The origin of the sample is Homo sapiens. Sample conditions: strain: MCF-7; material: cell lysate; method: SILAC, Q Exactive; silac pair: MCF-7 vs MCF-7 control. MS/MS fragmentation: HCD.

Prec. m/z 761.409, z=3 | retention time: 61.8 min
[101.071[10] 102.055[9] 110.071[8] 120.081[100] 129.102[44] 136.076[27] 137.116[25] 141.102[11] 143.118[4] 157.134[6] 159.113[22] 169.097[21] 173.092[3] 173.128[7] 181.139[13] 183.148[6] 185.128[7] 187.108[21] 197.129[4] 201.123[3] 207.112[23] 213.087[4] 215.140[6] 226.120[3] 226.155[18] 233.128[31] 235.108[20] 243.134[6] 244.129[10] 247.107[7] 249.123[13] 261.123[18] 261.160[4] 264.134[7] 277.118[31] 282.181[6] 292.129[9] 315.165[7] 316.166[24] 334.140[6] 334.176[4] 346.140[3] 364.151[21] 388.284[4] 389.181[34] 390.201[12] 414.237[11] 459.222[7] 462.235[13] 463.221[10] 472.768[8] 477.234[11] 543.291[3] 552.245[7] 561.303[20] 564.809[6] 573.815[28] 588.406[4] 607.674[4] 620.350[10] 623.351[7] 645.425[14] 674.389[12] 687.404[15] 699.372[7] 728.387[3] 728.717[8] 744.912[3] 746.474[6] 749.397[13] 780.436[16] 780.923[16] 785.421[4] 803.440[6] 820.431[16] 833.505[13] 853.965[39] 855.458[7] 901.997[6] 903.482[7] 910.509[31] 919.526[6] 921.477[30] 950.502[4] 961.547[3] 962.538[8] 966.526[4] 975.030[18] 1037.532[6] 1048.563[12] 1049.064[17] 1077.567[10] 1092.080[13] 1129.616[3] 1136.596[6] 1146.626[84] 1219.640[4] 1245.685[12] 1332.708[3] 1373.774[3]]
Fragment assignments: immonium E = 102.055 | immonium F = 120.081 | a2 = 159.113 | b2-H2O = 169.097 | int TA = 173.092 | y2-H2O = 185.128 | b2 = 187.108 | int VP = 197.129 | int SF-CO = 207.112 | int EL-CO = 215.140 | int PK = 226.155 | int SF = 235.108 | int EL = 243.134 | int DK = 244.129 | int FE-CO = 249.123 | int LF = 261.160 | int FE = 277.118 | int ADK = 315.165 | b3-H2O = 316.166 | int FAD = 334.140 | b3 = 334.176 | int SFE-H2O = 346.140 | int SFE = 364.151 | int FEL = 390.201 | int ADKV = 414.237 | int FADK = 462.235 | b4 = 463.221 | int SFEL = 477.234 | y10-H2O 2+ = 564.809 | y10 2+ = 573.815 | y5 = 620.350 | y11 2+ = 623.351 | y12 2+ = 687.404 | y19 3+ = 728.387 | y19 3+ M+1 = 728.717 | y13 2+ = 744.912 | y6 = 749.397 | y14 2+ = 780.436 | y7 = 820.431 | y15 2+ = 853.965 | y16-NH3 2+ = 901.997 | y16 2+ = 910.509 | y8 = 921.477 | y17-NH3 2+ = 966.526 | y17 2+ = 975.030 | b9 = 1037.532 | y18 2+ = 1048.563 | y18 2+ M+1 = 1049.064 | y19 2+ = 1092.080 | b10 = 1136.596 | y10 = 1146.626 | y11 = 1245.685 | y12 = 1373.774
Best candidate: VSFELFADKVPKTAENFRAL
Probability: 99%
Theoretical neutral mass: 2281.2107 Da
Protein: Peptidyl-prolyl cis-trans isomerase A (PPIA, P62937)
Residues: 20-39
Taxon: Homo sapiens
Neutral mass: 2281.205 Da
Residues the ladder does not order: P11-K12, N16-L20